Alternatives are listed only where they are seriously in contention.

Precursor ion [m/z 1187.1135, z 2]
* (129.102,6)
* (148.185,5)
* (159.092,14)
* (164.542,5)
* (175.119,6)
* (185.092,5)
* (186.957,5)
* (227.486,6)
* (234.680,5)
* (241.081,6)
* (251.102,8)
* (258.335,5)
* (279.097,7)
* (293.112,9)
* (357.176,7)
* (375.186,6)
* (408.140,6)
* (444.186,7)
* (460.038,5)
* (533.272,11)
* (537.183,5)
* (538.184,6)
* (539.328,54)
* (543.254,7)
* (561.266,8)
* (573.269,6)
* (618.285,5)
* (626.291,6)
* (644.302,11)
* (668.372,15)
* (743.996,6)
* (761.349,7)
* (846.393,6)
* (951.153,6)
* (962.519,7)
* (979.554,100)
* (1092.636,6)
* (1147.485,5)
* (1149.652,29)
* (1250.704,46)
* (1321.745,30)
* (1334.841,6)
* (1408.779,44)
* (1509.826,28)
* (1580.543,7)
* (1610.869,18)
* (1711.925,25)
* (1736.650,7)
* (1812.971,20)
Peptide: VSSTWTTTTSATGLPTLEPAPVR [0.99]
Formula: C104H169N27O36; Calculated monoisotopic mass: 2372.2224 Da; Error: -4.2 ppm; Matched intensity: 75%; Bonds covered: 14 of 22; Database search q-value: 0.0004; Organism: Homo sapiens; Precursor neutral mass: 2372.212 Da
Marked peaks:
  159.092 imm W
  175.119 y1
  357.176 b4-H2O
  375.186 b4
  533.272 a5
  539.328 y5
  543.254 b5-H2O
  561.266 b5
  644.302 b6-H2O
  668.372 y6
  846.393 b8-H2O
  962.519 y9-NH3
  979.554 y9
  1092.636 y10
  1149.652 y11
  1250.704 y12
  1321.745 y13
  1408.779 y14
  1509.826 y15
  1610.869 y16
  1711.925 y17
  1812.971 y18

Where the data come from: The specimen is from Homo sapiens. Recorded for this sample: strain: hTERT ipn02.3 2lambda Schwann cell line; material: cultured Schwann cells; genotype: NF2 knockout; clone: NF2 knockout clone 3; medium: DMEM with 10% fetal bovine serum; extract: multiplexed kinase inhibitor bead (MIB) enrichment. enzyme=trypsin. Peptides were fragmented with HCD and the spectra were recorded on Q Exactive HF.